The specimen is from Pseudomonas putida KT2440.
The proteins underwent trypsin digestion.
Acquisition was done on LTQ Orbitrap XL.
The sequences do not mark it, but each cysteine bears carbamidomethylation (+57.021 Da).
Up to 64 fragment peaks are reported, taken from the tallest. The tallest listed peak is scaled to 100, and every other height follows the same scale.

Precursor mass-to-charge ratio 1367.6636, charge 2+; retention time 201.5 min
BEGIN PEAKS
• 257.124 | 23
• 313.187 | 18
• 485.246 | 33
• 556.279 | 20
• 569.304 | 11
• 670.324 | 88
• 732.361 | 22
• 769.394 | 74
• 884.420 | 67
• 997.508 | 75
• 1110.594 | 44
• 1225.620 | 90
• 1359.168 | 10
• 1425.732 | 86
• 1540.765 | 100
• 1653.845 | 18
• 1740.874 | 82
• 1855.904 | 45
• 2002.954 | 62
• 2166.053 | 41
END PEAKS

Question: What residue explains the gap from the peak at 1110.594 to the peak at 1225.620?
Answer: The distance between the peaks is 115.026, which fits the residue mass of aspartate (D), 115.027.

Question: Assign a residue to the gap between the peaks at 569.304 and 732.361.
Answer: Measured gap 163.057 versus residue mass 163.063: a match to tyrosine (Y).

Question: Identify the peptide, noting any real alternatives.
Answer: {"LAQQQYFDSIDSIDILDVNAGSHGK": "99%"}

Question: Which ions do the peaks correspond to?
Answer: 1540.765 (y15+); 1225.620 (y12+); 670.324 (y7+); 1425.732 (y14+); 1740.874 (y17+); 997.508 (y10+); 769.394 (y8+); 884.420 (y9+); 2002.954 (y19+); 1855.904 (y18+); 1110.594 (y11+); 2166.053 (y20+); 485.246 (y5+); 257.124 (internal QQ); 732.361 (b6+); 556.279 (y6+); 1653.845 (y16+); 313.187 (b3+); 569.304 (b5+); 1359.168 (parent-NH3++)